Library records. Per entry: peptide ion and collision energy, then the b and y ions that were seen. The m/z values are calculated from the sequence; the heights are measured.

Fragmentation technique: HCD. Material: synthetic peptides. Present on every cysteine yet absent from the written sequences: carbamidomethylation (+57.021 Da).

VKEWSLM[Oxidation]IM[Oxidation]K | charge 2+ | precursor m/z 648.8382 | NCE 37
147.113 30 y1
228.171 96 b2
294.148 82 y2
357.213 100 b3
407.232 48 y3
445.726 4 b7^2
543.293 7 b4
554.268 31 y4
599.304 28 y9^2
630.325 3 b5
667.352 18 y5
743.409 7 b6
754.384 33 y6
890.444 8 b7
940.463 26 y7
1003.528 2 b8
1069.506 22 y8

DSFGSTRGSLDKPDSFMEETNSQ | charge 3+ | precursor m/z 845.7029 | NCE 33
147.076 100 y1
203.066 13 b2
234.108 71 y2
348.151 6 y3
407.156 4 b4
448.199 2 b9^2
449.199 3 y4
578.242 8 y5
707.284 6 y6
732.342 11 b14^2
751.337 11 b7
808.358 3 b8
849.392 6 b16^2
895.390 6 b9
914.912 5 b17^2
979.433 10 b18^2
1008.474 17 b10
1043.955 10 b19^2
1094.479 6 b20^2
1123.501 42 b11
1151.500 7 b21^2
1251.596 15 b12

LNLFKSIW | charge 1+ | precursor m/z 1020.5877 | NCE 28
205.097 5 y1
228.134 47 b2
341.218 100 b3
405.213 2 y3
488.287 42 b4
533.308 49 y4
616.382 27 b5
680.377 20 y5
703.414 90 b6
793.461 10 y6
816.498 77 b7
907.504 3 y7

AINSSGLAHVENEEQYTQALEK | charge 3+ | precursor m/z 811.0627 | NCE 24
147.113 6 y1
185.128 43 b2
276.155 11 y2
299.171 21 b3
386.203 7 b4
389.239 7 y3
426.727 2 y7^2
460.277 11 y4
473.235 4 b5
490.756 4 y8^2
530.257 2 b6
555.277 2 y9^2
588.335 8 y5
597.299 2 b12^2
643.341 1 b7
661.820 7 b13^2
676.820 1 y11^2
689.383 24 y6
726.342 7 b14^2
790.371 8 b15^2
790.876 7 y13^2
851.437 2 b9
852.446 33 y7
859.405 7 y14^2
871.903 4 b16^2
894.924 7 y15^2
950.505 2 b10
951.466 5 y16^2
979.976 29 y17^2
980.505 49 y8
986.456 1 b18^2
1021.974 2 b19^2
1023.492 27 y18^2
1067.008 35 y19^2
1079.548 5 b11
1109.547 8 y9
1124.030 100 y20^2
1193.591 1 b12
1238.590 2 y10
1322.634 2 b13
1352.633 4 y11
1451.676 2 b14
1481.675 4 y12
1580.744 2 y13

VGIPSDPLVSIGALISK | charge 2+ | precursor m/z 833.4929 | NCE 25
234.145 2 y2
270.181 3 b3
569.293 5 b6
588.372 3 y6
698.906 100 y14^2
755.448 6 y15^2
788.488 6 y8
878.498 1 b9
887.556 2 y9
1097.693 15 y11
1212.720 2 y12
1299.752 3 y13
1396.805 13 y14

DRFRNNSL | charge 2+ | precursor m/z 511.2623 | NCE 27
132.102 3 y1
219.134 6 y2
272.135 3 b2
288.156 2 b4^2
345.178 4 b5^2
402.199 4 b6^2
445.715 6 b7^2
453.749 100 y7^2
575.305 1 b4
603.321 1 y5
750.389 9 y6

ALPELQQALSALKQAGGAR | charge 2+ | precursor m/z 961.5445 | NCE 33
175.119 3 y1
185.128 3 b2
282.181 2 b3
303.178 2 y3
360.199 5 y4
411.224 7 b4
431.236 7 y5
524.308 5 b5
559.295 11 y6
635.865 2 y13^2
652.366 3 b6
687.390 12 y7
699.894 6 y14^2
756.436 13 y15^2
780.425 7 b7
800.474 9 y8
820.958 2 y16^2
851.462 8 b8
869.484 100 y17^2
871.511 13 y9
926.026 3 y18^2
958.543 31 y10
964.546 2 b9
1051.578 2 b10
1071.627 23 y11
1142.664 26 y12
1270.723 20 y13
1398.781 15 y14
1511.865 4 y15
1640.908 2 y16
1737.961 2 y17

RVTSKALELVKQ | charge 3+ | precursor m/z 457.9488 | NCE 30
147.076 100 y1
256.177 2 b2
275.171 37 y2
286.679 4 b5^2
322.198 28 b6^2
357.224 10 b3
374.240 11 y3
378.740 18 b7^2
443.261 19 b8^2
444.257 19 b4
487.324 15 y4
499.803 22 b9^2
549.338 20 b10^2
572.352 34 b5
613.385 17 b11^2
616.366 23 y5
643.389 18 b6
729.451 11 y6
756.473 5 b7
800.488 5 y7
885.515 6 b8
998.599 5 b9
1097.668 7 b10

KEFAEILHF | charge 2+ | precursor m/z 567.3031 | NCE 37
166.086 4 y1
258.145 9 b2
303.145 100 y2
405.213 5 b3
416.229 24 y3
476.250 4 b4
484.764 2 b8^2
529.313 8 y4
605.293 11 b5
658.356 7 y5
718.377 19 b6
729.393 12 y6
831.461 15 b7
876.461 16 y7
1005.504 11 y8

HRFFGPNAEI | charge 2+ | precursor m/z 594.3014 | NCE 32
132.102 9 y1
261.145 2 y2
294.167 11 b2
323.166 6 b5^2
332.182 1 y3
371.693 12 b6^2
428.714 100 b7^2
441.236 4 b3
464.233 66 b8^2
528.754 30 b9^2
543.277 2 y5
588.304 16 b4
600.299 2 y6
645.326 27 b5
742.378 2 b6
856.421 24 b7
927.458 20 b8
1050.537 3 y9
1056.501 13 b9

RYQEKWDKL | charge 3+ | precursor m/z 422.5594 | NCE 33
132.102 48 y1
224.619 6 b3^2
260.197 38 y2
320.172 57 b2
345.203 3 y5^2
353.188 2 b5^2
375.224 23 y3
446.227 18 b6^2
448.230 78 b3
503.741 52 b7^2
561.303 26 y4
567.788 28 b8^2
577.273 100 b4
689.398 6 y5
705.368 71 b5
818.441 2 y6
891.447 11 b6
1006.474 28 b7

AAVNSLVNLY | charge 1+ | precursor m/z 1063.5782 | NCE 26
242.150 3 b3
295.165 3 y2
356.193 9 b4
409.208 4 y3
443.225 16 b5
508.277 4 y4
556.309 66 b6
621.361 3 y5
655.377 46 b7
708.393 4 y6
769.420 31 b8
822.436 4 y7
882.504 100 b9
921.504 2 y8

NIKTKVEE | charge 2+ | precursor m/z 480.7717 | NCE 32
148.060 19 y1
228.134 12 b2
277.103 10 y2
367.208 10 y6^2
407.245 7 b7^2
423.750 12 y7^2
504.266 15 y4
605.314 34 y5
684.440 9 b6
733.409 100 y6